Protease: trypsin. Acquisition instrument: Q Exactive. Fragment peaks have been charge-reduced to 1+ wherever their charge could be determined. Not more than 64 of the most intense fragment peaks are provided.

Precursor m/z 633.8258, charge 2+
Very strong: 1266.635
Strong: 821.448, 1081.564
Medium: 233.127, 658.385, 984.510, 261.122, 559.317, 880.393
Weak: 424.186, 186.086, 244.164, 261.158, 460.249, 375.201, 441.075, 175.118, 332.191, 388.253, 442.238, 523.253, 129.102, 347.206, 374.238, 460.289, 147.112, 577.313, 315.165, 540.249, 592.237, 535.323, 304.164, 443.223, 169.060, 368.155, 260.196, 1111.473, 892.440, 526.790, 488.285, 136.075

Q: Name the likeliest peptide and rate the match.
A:
  ANPYYVVQQGK 99%

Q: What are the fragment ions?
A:
129.10	y1-H2O
136.08	Y immonium
147.11	y1
169.06	b2-NH3
186.09	b2
233.13	internal PY-CO
261.12	internal PY
315.17	y3-NH3
332.19	y3
424.19	internal PYY
442.24	y4-H2O
443.22	y4-NH3
460.25	y4
523.25	internal PYYV
559.32	y5
592.24	b5-NH3
658.39	y6
821.45	y7
984.51	y8
1081.56	y9
1266.64	precursor

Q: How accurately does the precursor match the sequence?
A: m/z calculated: 633.8275. Resulting error: -2.7 ppm.

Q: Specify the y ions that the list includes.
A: y1, y3, y4, y5, y6, y7, y8 and y9.

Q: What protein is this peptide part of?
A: Structural maintenance of chromosomes protein 3 (SMC3, Q56YN8), residues 133 to 143; number of other genes with the same peptide: 4.